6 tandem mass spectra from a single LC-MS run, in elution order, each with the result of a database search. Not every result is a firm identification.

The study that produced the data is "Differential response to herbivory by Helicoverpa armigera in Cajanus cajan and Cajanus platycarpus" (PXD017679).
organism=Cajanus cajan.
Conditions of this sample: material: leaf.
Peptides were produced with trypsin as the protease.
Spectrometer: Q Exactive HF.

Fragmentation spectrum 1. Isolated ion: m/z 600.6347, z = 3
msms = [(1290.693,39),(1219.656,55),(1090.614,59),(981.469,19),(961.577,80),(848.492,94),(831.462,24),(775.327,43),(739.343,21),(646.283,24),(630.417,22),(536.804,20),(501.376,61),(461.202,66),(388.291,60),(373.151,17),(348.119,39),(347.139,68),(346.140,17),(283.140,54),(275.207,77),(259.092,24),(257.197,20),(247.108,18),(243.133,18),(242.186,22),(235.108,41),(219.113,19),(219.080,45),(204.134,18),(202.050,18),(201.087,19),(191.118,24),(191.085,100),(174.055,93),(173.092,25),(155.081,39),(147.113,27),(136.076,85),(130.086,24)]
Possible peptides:
- M[+15.9949]AQYAEELW[+31.9898]ELLKK | highly likely, 90%
Annotation:
| m/z | ion |
|---|---|
| 191.085 | a2+ |
| 848.492 | y6+ |
| 136.076 | Imm-Y |
| 961.577 | y7+ |
| 275.207 | y2+ |
| 347.139 | b3+ |
| 461.202 | internal ELW[+31.9898] |
| 501.376 | y4+ |
| 388.291 | y3+ |
| 1090.614 | y8+ |
| 1219.656 | y9+ |
| 283.140 | b3-CH4SO+ |
| 219.080 | b2+ |
| 775.327 | b7-CH4SO+ |
| 235.108 | internal YA |
| 348.119 | internal W[+31.9898]E |
| 1290.693 | y10+ |
| 155.081 | b2-CH4SO+ |
| 147.113 | y1+ |
| 173.092 | internal AE-CO |
| 646.283 | b6-CH4SO+ |
| 831.462 | y6-NH3+ |
| 130.086 | y1-NH3+ |
| 259.092 | internal EE |
| 630.417 | y5+ |
| 242.186 | internal LK |
| 257.197 | y2-H2O+ |
| 536.804 | y8-H2O++ |
| 201.087 | internal AE |
| 243.133 | internal EL |

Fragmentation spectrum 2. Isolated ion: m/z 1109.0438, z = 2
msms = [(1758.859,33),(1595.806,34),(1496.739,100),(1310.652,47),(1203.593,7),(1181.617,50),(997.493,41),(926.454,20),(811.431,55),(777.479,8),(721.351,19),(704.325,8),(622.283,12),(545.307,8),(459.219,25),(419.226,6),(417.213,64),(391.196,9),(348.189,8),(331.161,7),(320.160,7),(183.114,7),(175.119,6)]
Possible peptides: no peptide assigned

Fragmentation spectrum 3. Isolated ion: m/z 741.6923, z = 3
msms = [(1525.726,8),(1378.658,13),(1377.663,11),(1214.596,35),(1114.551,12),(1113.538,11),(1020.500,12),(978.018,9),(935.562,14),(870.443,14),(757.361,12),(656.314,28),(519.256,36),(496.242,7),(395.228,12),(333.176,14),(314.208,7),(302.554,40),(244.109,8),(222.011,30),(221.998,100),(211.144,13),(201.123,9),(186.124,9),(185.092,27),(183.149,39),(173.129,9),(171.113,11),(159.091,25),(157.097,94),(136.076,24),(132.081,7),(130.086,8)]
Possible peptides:
- SPPLSSEFYTGWLTHWGEK via the M+1 peak | almost certain, 99%
Annotation:
| m/z | ion |
|---|---|
| 157.097 | a2+ |
| 183.149 | internal PL-CO |
| 519.256 | y4+ |
| 1214.596 | y10+ |
| 656.314 | y5+ |
| 185.092 | b2+ |
| 159.091 | Imm-W |
| 136.076 | Imm-Y |
| 870.443 | y7+ |
| 333.176 | y3+ |
| 1378.658 | y11+ iso1 |
| 211.144 | internal PL |
| 757.361 | y6+ |
| 395.228 | b4+ |
| 1114.551 | y9+ iso1 |
| 1113.538 | y9+ |
| 1377.663 | y11+ |
| 201.123 | internal LS |
| 173.129 | internal LS-CO |
| 130.086 | y1-NH3+ |
| 244.109 | internal GW |

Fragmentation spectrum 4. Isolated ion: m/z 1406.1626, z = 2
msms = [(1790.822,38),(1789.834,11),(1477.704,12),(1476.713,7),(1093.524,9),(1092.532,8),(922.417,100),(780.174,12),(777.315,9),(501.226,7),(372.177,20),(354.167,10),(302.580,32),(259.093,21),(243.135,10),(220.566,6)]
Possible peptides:
- ELEELFSTAPESPWTGIPYEDAAEK via the M+2 peak | highly likely, 90%
Annotation:
| m/z | ion |
|---|---|
| 922.417 | y8+ |
| 1790.822 | y16+ iso1 |
| 259.093 | internal EE |
| 372.177 | b3+ |
| 1477.704 | y13+ iso1 |
| 1789.834 | y16+ |
| 243.135 | b2+ |
| 354.167 | b3-H2O+ |
| 1092.532 | y10+ |
| 1476.713 | y13+ |
| 501.226 | b4+ |

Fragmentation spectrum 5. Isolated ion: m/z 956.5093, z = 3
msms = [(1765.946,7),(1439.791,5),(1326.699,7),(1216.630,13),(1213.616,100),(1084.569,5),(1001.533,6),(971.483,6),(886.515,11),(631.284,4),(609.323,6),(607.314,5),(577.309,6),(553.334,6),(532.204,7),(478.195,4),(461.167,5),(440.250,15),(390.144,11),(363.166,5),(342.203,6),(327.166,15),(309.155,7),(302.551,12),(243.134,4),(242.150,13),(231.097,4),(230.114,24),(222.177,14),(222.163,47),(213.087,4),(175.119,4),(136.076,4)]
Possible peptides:
- QYADAVIEVLPTQLIPDDNEGK[+57.0215]ILR | less likely, 35%
Annotation:
| m/z | ion |
|---|---|
| 1213.616 | y10+ |
| 230.114 | internal TQ |
| 327.166 | internal PTQ |
| 440.250 | internal LPTQ |
| 242.150 | internal QL |
| 886.515 | y7+ |
| 1765.946 | y15+ |
| 309.155 | internal PTQ-H2O |
| 532.204 | b5-NH3+ |
| 1326.699 | y11+ |
| 342.203 | internal VIE |
| 1001.533 | y8+ |
| 553.334 | internal PTQLI |
| 971.483 | b9-H2O+ |
| 461.167 | b4-NH3+ |
| 363.166 | b3+ |
| 1084.569 | b10-H2O+ |
| 607.314 | y10++ |
| 1439.791 | y12+ |
| 478.195 | b4+ |
| 213.087 | internal PD |
| 175.119 | y1+ |
| 243.134 | internal IE |
| 136.076 | Imm-Y |

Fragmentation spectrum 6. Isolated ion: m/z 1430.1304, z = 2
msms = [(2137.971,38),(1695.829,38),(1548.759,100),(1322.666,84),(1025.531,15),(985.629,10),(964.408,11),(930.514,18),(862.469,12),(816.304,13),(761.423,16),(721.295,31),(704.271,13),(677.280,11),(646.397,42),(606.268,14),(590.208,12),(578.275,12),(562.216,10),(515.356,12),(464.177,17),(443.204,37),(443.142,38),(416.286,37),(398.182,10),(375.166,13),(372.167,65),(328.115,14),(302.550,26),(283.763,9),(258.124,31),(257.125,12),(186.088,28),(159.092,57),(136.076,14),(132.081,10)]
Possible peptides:
- WANAYDPDDDFPEPAEYTDMVGVLK via the M+1 peak | almost certain, 99%
Annotation:
| m/z | ion |
|---|---|
| 1548.759 | y14+ |
| 1322.666 | y12+ |
| 372.167 | b3+ |
| 159.092 | Imm-W |
| 646.397 | y6+ |
| 443.142 | internal DPDD |
| 2137.971 | y19+ |
| 1695.829 | y15+ |
| 443.204 | b4+ |
| 416.286 | y4+ |
| 258.124 | b2+ |
| 721.295 | b6+ |
| 186.088 | internal AN |
| 464.177 | internal NAYD |
| 761.423 | y7+ |
| 1025.531 | y9+ |
| 328.115 | internal DPD |
| 606.268 | b5+ |
| 136.076 | Imm-Y |
| 704.271 | b6-NH3+ |
| 578.275 | a5+ |
| 862.469 | y8+ |
| 257.125 | internal ANA |
| 590.208 | internal PDDDF |
| 515.356 | y5+ |
| 677.280 | internal PAEYTD |